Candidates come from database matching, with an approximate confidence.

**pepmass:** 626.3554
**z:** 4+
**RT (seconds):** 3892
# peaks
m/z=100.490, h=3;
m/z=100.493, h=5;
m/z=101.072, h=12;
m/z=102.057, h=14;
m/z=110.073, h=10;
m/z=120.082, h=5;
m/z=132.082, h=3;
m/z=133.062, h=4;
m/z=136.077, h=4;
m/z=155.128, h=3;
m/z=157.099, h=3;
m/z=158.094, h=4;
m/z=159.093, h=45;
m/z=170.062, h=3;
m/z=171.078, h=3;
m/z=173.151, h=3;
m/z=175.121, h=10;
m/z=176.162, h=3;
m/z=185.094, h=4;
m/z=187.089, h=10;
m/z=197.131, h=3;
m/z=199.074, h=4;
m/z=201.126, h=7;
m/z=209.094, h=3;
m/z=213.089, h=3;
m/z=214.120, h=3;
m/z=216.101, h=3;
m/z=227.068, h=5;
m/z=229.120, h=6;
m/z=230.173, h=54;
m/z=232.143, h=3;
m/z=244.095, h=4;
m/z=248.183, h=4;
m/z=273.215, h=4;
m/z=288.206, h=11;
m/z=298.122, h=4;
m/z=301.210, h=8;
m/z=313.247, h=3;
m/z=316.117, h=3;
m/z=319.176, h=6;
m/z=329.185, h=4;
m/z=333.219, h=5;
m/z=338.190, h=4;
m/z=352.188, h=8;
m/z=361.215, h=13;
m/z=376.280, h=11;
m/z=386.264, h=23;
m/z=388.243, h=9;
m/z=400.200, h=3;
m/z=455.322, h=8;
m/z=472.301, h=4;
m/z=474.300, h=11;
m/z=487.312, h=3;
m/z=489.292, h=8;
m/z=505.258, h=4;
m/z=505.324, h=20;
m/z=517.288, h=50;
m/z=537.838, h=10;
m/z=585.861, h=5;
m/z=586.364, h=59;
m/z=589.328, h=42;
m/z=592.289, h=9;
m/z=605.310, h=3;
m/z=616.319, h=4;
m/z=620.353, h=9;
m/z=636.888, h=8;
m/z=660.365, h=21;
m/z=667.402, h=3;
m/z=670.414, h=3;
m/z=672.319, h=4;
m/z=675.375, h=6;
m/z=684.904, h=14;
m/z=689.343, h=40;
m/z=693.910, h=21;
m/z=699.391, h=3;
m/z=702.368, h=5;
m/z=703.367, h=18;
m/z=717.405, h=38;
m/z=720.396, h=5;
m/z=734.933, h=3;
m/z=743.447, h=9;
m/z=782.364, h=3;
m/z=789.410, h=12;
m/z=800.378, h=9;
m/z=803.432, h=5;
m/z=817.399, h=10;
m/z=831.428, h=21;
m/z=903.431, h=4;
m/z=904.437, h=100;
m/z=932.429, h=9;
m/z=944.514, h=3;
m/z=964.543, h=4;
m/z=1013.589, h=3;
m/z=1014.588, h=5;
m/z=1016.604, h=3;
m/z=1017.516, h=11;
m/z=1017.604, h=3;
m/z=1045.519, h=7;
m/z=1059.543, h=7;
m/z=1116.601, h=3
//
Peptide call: [TMT6plex]-MLDAEDIVNTPK[TMT6plex]PDEK[TMT6plex] [confident]
Modified residues: a TMT 6/10/11-plex tag on the N-terminus, a TMT 6/10/11-plex tag on K12 and a TMT 6/10/11-plex tag on K16
Elemental formula: C101[13C]12H187N22[15N]3O35S
Precursor error: +10.7 ppm
Matched intensity: 52%
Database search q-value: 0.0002
From protein: Alpha-actinin-3 (Actn3, O88990)
Neutral mass: 2501.392 Da
Order taken from the database: none
What each peak is: 376.28 is y1 | 505.32 is y2 | 620.35 is y3 | 717.41 is y4 | 537.84 is y5 2+ | 586.36 is y6 2+ | 636.89 is y7 2+ | 693.91 is y8 2+ | 743.45 is y9 2+ | 361.22 is b1 | 474.30 is b2 | 589.33 is b3 | 660.37 is b4 | 789.41 is b5 | 904.44 is b6 | 1017.52 is b7 | 1116.60 is b8 | 487.31 is y2-H2O | 699.39 is y4-H2O | 684.90 is y8-H2O 2+ | 734.93 is y9-NH3 2+ | 333.22 is a1 | 185.09 is int PD-CO | 201.13 is int LD-CO | 213.09 is int PD | 214.12 is int VN | 216.10 is int NT | 229.12 is int LD | 316.12 is int DAE | 455.32 is int PK[TMT6plex] | 667.40 is int PK[TMT6plex]PD | 670.41 is int NTPK[TMT6plex] | 102.06 is immonium E | 230.17 is whole tag

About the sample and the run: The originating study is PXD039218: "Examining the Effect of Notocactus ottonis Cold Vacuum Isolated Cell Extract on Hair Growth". Skin proteins extracted, FASP trypsin digestion, TMT 10-plex labelling, basic pH reversed-phase stage-tip fractionation into 12 fractions, LC-MS/MS on Q Exactive. The sample: organism: Mus musculus; material: skin; treatment: vehicle (propylene glycol, ethanol, water); time: 1 week; fraction: 4. Proteolysis: trypsin. Fragmentation was carried out by HCD, with Q Exactive as the instrument.